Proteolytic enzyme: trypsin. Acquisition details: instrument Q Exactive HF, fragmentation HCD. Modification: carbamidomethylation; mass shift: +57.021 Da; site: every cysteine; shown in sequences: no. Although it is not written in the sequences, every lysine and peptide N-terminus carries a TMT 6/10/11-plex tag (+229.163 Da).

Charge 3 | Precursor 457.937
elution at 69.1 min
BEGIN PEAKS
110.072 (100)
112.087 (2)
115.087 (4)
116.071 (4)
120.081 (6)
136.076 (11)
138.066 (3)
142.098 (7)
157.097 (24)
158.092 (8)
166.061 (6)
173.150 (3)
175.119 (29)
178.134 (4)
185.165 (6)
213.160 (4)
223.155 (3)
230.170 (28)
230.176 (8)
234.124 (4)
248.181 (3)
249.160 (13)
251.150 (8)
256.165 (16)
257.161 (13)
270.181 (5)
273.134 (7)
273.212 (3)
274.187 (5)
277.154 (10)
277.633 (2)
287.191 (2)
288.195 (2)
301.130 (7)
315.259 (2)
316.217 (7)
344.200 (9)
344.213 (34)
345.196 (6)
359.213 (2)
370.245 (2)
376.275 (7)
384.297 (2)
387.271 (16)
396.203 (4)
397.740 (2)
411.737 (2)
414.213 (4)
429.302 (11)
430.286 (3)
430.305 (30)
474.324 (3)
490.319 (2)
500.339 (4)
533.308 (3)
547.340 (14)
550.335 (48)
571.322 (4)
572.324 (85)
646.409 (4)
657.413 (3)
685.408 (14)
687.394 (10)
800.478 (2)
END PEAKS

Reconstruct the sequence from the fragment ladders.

For the precursor at m/z 457.937 in charge state 3+, the neutral mass is 1370.789 Da.

Starting from water plus a proton (19.018), the y series reads from the C-terminus:
y1 175.119: +156.101 = R
y2 274.187: +99.068 = V
y3 387.271: +113.084 = L/I
y4 550.335: +163.064 = Y
y5 687.394: +137.059 = H
y6 800.478: +113.084 = L/I
MH+ exceeds the last y ion by 571.32, corresponding to a gap that this step does not resolve

b series, read from the N-terminus, starting from a proton (1.007):
b1 344.213: +343.206 = N with the terminal +229.16
b3 572.324: +228.111 = a gap consistent with D + L/I, or E + V, or M + P
b4 685.408: +113.084 = L/I

Putting the steps together: N[228.111 Da]LHYLVR. This is not a full sequence. I and L are not distinguished.

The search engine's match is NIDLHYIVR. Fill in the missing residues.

228.111 = ID (calculated 228.111)
The whole peptide comes to 1370.787 Da, against 1370.789 measured.

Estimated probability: 99%
Peak assignments: 110.072 = imm(H), 112.087 = imm(R-NH3), 136.076 = imm(Y), 158.092 = y1-NH3, 175.119 = y1, 185.165 = IV-CO internal, 213.160 = IV internal, 223.155 = LH-CO internal, 230.170 = whole tag, 249.160 = YI-CO internal, 251.150 = LH internal, 257.161 = y2-NH3, 273.134 = HY-CO internal, 274.187 = y2, 277.154 = YI internal, 301.130 = HY internal, 316.217 = a1, 344.200 = y5 2+, 344.213 = b1, 370.245 = y3-NH3, 387.271 = y3, 411.737 = b5 2+, 414.213 = LHY internal, 429.302 = a2, 533.308 = y4-NH3, 550.335 = y4, 572.324 = b3, 657.413 = a4, 685.408 = b4, 687.394 = y5, 800.478 = y6